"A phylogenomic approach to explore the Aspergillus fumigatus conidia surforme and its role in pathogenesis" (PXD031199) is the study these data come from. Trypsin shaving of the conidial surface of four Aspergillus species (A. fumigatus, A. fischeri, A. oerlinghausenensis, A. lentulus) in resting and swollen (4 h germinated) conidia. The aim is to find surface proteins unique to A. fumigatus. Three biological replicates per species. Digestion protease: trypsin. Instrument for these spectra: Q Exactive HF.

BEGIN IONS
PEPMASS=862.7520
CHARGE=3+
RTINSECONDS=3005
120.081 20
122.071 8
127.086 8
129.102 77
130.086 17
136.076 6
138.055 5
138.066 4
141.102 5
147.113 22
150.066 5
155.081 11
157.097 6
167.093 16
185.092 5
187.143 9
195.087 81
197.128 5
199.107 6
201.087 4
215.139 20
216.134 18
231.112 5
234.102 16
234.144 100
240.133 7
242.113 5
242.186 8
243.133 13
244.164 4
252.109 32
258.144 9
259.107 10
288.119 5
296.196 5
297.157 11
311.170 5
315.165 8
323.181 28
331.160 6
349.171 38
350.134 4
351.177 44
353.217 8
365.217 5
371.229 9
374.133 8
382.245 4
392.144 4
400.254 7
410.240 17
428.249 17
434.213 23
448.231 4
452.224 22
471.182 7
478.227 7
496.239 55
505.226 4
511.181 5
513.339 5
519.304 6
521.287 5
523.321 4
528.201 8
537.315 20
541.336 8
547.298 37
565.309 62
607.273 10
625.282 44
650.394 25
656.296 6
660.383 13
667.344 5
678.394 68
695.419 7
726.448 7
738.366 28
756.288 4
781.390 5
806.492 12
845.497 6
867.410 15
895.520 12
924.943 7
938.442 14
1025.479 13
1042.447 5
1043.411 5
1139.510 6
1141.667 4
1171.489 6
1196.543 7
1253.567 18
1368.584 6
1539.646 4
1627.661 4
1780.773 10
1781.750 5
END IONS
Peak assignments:
147.113,y1+ +K
234.144,y2+ +S
349.171,y3+ +D
496.239,y4+ +F
625.282,y5+ +E
738.366,y6+ +I
867.410,y7+ +E
434.213,y7++
938.442,y8+ +A
1025.479,y9+ +S
1139.510,y10+ +N
1196.543,y11+ +G
1253.567,y12+ +G
1368.584,y13+ +D
1539.646,y15+ +GN
1780.773,y18+ +GPS
195.087,b2+ +HG
252.109,b3+ +G
351.177,b4+ +V
452.224,b5+ +T
565.309,b6+ +L
678.394,b7+ +I
806.492,b8+ +K
667.344,b14++
781.390,b17++ +GGN
924.943,b20++ +SAE
129.102,y1-H2O+
130.086,y1-NH3+
216.134,y2-H2O+
331.160,y3-H2O+
478.227,y4-H2O+
607.273,y5-H2O+
547.298,b6-H2O+
660.383,b7-H2O+
845.497,b9-H2O+
167.093,a2+
323.181,a4+
537.315,a6+
650.394,a7+
127.086,internal GP-CO
155.081,internal GP
157.097,internal GV
185.092,internal PS
187.143,internal TL-CO
197.128,internal TL-H2O
201.087,internal AE
215.139,internal TL
240.133,internal GVT-H2O
242.113,internal GPS
242.186,internal IK
243.133,internal EI
258.144,internal GVT
288.119,internal SAE
315.165,internal GGVT
350.134,internal FDS
371.229,internal GVTL
374.133,internal SGND
392.144,internal EFD
471.182,internal PSGND
505.226,internal IEFD
528.201,internal PSGNDG
120.081,imm F
Call: HGGVTLIKGPSGNDGGNSAEIEFDSK (confidence 0.99)
Modified residues: none
Formula: C109H172N32O41
Calculated mass: 2585.2358 Da
Intensity explained: 82%
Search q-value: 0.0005
Source protein: GPI anchored protein, putative (AFUB_066710, B0Y6F1)
Order not shown by the fragments: H1-G2, G9-S11, G12-N13